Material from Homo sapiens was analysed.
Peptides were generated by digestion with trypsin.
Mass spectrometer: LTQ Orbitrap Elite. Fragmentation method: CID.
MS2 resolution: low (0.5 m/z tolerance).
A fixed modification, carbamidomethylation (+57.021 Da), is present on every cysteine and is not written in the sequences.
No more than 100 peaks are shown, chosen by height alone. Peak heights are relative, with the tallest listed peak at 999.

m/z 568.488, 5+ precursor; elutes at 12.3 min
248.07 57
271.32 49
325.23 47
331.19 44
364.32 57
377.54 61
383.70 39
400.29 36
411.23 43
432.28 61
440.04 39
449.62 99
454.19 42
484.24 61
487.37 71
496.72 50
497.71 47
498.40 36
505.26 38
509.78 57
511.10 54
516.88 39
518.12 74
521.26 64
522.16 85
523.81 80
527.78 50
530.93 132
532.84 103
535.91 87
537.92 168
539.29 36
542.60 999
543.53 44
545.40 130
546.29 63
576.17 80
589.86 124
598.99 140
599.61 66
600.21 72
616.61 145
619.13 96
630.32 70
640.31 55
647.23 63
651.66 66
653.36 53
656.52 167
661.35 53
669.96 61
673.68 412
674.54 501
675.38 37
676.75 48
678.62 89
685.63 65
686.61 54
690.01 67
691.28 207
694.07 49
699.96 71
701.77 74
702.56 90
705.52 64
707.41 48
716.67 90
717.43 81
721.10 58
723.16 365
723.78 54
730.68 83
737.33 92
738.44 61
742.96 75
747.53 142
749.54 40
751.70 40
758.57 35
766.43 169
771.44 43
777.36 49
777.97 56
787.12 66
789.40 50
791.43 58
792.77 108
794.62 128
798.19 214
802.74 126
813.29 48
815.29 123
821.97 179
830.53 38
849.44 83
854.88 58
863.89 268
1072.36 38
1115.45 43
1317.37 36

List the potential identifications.
KCSAPEPSQKPPGKPCPGLAYEQRR [0.95]

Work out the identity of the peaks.
y2	331.19
b15^3	530.93
y9^2	545.40
y19^3	723.16
y13^2	766.43
y21^3	798.19
y14^2	815.29
y22^3	821.97
y15^2	863.89

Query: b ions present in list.
b15.

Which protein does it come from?
Properdin (CFP, P27918), residues 223 to 247.

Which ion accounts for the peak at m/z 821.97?
The signal at m/z 821.97 corresponds to y22^3, namely the last 22 residues (APEPSQKPPGKPCPGLAYEQRR), charge 3+.